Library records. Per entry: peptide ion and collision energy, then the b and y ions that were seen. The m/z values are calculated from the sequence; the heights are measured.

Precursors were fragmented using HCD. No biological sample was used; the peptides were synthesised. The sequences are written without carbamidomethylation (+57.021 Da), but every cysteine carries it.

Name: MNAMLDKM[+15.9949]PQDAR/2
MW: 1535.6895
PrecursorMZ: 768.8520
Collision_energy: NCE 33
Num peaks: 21
175.119 15 y1
246.091 53 b2
246.156 83 y2
317.128 100 b3
361.183 5 y3
448.168 13 b4
489.242 3 y4
545.271 6 y9 2+
561.252 6 b5
586.294 64 y5
610.792 4 y10 2+
646.310 8 y11 2+
676.279 9 b6
703.332 5 y12 2+
733.330 19 y6
804.374 4 b7
861.425 17 y7
951.410 7 b8
976.452 22 y8
1089.536 17 y9
1220.576 8 y10

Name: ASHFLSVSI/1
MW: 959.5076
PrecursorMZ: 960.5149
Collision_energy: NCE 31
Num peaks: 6
219.134 9 y2
296.135 94 b3
443.204 100 b4
556.288 45 b5
643.320 31 b6
742.388 14 b7

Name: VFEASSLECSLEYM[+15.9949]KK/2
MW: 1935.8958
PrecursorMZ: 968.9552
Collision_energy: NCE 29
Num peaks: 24
147.113 15 y1
247.144 100 b2
275.208 26 y2
376.187 72 b3
422.243 26 y3
447.224 26 b4
534.256 7 b5
585.307 47 y4
702.331 13 y11 2+
714.349 35 y5
745.847 29 y12 2+
781.365 73 y13 2+
827.433 19 y6
845.887 78 y14 2+
863.415 13 b8
914.465 31 y7
919.421 43 y15 2+
1074.496 71 y8
1203.538 93 y9
1316.622 51 y10
1403.655 72 y11
1490.687 74 y12
1561.724 33 y13
1690.766 30 y14

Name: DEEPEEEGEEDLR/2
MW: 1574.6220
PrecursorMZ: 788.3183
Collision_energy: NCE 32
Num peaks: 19
175.119 15 y1
245.077 94 b2
288.203 100 y2
374.119 14 b3
403.230 12 y3
471.172 3 b4
532.273 18 y4
553.236 1 y9 2+
600.215 2 b5
601.762 92 y10 2+
661.315 8 y5
718.337 69 y6
729.257 2 b6
847.379 49 y7
915.321 12 b8
976.422 56 y8
1105.464 31 y9
1202.517 95 y10
1331.560 4 y11

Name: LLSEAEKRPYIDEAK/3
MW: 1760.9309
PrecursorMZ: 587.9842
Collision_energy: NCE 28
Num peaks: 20
147.113 4 y1
218.150 10 y2
227.175 12 b2
314.207 1 b3
347.193 3 y3
462.219 1 y4
464.267 1 b8 2+
496.264 1 y8 2+
560.311 6 y9 2+
624.833 2 y10 2+
643.330 1 b6
660.351 8 y11 2+
708.380 4 b12 2+
724.873 7 y12 2+
768.389 100 y13 2+
772.901 6 b13 2+
808.420 1 b14 2+
824.931 17 y14 2+
835.420 2 y7
991.521 1 y8

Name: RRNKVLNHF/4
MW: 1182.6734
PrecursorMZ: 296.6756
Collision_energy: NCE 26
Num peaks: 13
157.108 5 b2 2+
166.086 40 y1
214.130 16 b3 2+
218.810 11 b5 3+
256.505 7 b6 3+
278.177 100 b4 2+
303.145 34 y2
327.712 13 b5 2+
340.205 18 b8 3+
384.254 5 b6 2+
417.188 27 y3
441.275 59 b7 2+
530.272 26 y4

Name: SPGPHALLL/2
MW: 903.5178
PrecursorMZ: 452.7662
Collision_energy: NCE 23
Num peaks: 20
132.102 75 y1
185.092 12 b2
238.616 1 b5 2+
242.114 2 b3
245.186 37 y2
274.135 2 b6 2+
330.677 28 b7 2+
339.166 1 b4
358.270 1 y3
360.724 4 y7 2+
387.219 64 b8 2+
409.250 25 y8 2+
429.307 1 y4
547.262 8 b6
566.366 1 y5
660.346 81 b7
663.419 3 y6
720.440 15 y7
773.430 100 b8
817.493 2 y8

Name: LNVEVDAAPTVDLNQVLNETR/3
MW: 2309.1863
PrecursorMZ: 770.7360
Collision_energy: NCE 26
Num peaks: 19
175.119 19 y1
228.134 54 b2
276.167 21 y2
327.203 22 b3
405.209 13 y3
456.245 23 b4
519.252 41 y4
555.314 26 b5
632.336 100 y5
731.405 53 y6
741.378 36 b7
749.897 42 y13 2+
812.415 58 b8
859.463 45 y7
973.506 47 y8
992.503 19 y18 2+
1086.590 27 y9
1201.617 26 y10
1224.611 11 b12

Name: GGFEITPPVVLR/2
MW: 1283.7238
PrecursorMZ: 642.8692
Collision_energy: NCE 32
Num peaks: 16
115.050 1 b2
175.119 4 y1
262.119 17 b3
288.203 2 y2
340.726 9 y6 2+
387.271 2 y3
391.161 22 b4
391.250 1 y7 2+
486.340 1 y4
504.245 4 b5
583.393 7 y5
605.293 5 b6
680.445 100 y6
781.493 86 y7
894.577 36 y8
1023.620 11 y9

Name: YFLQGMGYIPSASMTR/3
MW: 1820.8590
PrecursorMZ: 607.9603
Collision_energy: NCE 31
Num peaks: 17
175.119 11 y1
283.142 9 y5 2+
311.139 9 b2
375.184 48 y7 2+
424.223 2 b3
494.239 7 y4
552.282 3 b4
565.276 12 y5
609.303 3 b5
652.308 27 y6
740.344 2 b6
749.361 100 y7
797.365 9 b7
829.905 6 y15 2+
862.445 3 y8
960.428 10 b8
1082.530 2 y10

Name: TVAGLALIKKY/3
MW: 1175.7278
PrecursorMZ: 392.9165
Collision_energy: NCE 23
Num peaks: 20
182.081 2 y1
201.123 13 b2
272.160 1 b3
276.181 1 y4 2+
310.176 3 y2
329.182 1 b4
332.723 1 y5 2+
368.242 2 y6 2+
424.784 4 y7 2+
438.271 2 y3
442.266 1 b5
453.295 9 y8 2+
488.813 100 y9 2+
513.303 1 b6
538.347 7 y10 2+
551.355 4 y4
664.439 5 y5
735.476 6 y6
848.560 1 y7
905.582 1 y8

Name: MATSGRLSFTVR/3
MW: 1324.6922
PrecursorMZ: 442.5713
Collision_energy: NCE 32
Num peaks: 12
175.119 29 y1
203.085 9 b2
274.187 2 y2
304.133 2 b3
375.235 3 y3
468.275 6 y8 2+
511.791 25 y9 2+
522.303 4 y4
562.315 100 y10 2+
597.833 98 y11 2+
609.336 10 y5
722.420 9 y6

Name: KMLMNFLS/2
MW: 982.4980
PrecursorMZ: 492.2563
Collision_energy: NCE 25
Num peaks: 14
106.050 18 y1
219.134 8 y2
260.143 1 b2
309.659 3 b5 2+
366.202 1 y3
373.227 3 b3
383.193 5 b6 2+
439.735 1 b7 2+
480.245 1 y4
504.267 4 b4
611.286 1 y5
618.310 28 b5
765.379 100 b6
878.463 23 b7

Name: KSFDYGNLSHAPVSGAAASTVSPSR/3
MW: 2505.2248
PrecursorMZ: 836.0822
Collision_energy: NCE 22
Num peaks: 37
175.119 12 y1
216.134 27 b2
359.204 29 y3
446.236 16 y4
478.230 16 b4
545.304 15 y5
575.270 35 b10 2+
610.788 100 b11 2+
641.293 5 b5
643.839 67 y14 2+
646.352 35 y6
679.357 12 y15 2+
708.849 36 b13 2+
733.384 35 y7
747.887 21 y16 2+
752.365 40 b14 2+
780.876 12 b15 2+
791.403 13 y17 2+
804.421 39 y8
816.394 36 b16 2+
851.913 44 b17 2+
875.458 24 y9
887.431 43 b18 2+
930.947 25 b19 2+
933.477 8 y20 2+
946.495 9 y10
1012.473 9 b9
1015.008 24 y21 2+
1031.005 25 b21 2+
1072.522 11 y22 2+
1074.521 23 b22 2+
1090.549 26 y12
1146.056 42 y23 2+
1149.532 9 b10
1189.572 19 y24 2+
1220.569 32 b11
1286.670 46 y14